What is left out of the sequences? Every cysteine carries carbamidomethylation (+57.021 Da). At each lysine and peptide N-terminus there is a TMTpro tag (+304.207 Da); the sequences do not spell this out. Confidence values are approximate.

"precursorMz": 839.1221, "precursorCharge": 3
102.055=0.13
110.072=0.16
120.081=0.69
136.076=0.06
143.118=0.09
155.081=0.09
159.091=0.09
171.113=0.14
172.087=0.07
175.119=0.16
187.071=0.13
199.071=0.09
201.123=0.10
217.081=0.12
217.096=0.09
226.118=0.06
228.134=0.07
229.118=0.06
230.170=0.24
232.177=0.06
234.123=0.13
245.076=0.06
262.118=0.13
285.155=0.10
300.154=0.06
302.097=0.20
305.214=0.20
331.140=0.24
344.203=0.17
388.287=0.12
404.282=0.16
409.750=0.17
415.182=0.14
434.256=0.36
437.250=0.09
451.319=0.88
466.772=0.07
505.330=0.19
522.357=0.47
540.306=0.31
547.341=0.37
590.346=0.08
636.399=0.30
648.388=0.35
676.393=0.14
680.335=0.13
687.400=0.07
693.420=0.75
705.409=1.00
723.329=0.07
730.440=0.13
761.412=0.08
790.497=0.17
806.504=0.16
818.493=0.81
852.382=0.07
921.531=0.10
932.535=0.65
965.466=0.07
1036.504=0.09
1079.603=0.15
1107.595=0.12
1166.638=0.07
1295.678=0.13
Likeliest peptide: EITGINFSELGEDLGNAK - very high
PTMs: only the fixed ones | Formula: C98[13C]14H181N23[15N]4O37 | Precursor error: -0.7 ppm | Intensity explained: 76% | Measured neutral mass: 2514.344 Da | Order taken from the database: G11-E12
Matched peaks: y1 (451.319), y2 (522.357), y3 (636.399), y4 (693.420), y5 (806.504), y6 (921.531), y8 (1107.595), b1 (434.256), b2 (547.341), b3 (648.388), b4 (705.409), b5 (818.493), b6 (932.535), b7 (1079.603), b8 (1166.638), b9 (1295.678), y2-17 (505.330), y4-17 (676.393), b4-18 (687.400), a5 (790.497), internal GI-28 (143.118), internal GI (171.113), internal GE (187.071), internal SE-18 (199.071), internal DL-28 (201.123), internal SE (217.081), internal IN (228.134), internal DL (229.118), internal NF-28 (234.123), internal ED (245.076), internal NF (262.118), internal GIN (285.155), internal ELG (300.154), internal GED (302.097), internal LGED (415.182), immonium E (102.055), immonium F (120.081), intact tag (305.214)

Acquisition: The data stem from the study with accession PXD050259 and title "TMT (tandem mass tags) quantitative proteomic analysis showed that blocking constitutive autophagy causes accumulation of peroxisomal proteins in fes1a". Species of origin: Arabidopsis thaliana. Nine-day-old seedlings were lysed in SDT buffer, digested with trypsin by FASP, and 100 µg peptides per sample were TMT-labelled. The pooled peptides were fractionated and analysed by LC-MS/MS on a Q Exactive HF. Sample details: material: seedlings; medium: MS solid medium. Cleaved with trypsin. Precursors were fragmented using HCD; instrument: Q Exactive HF.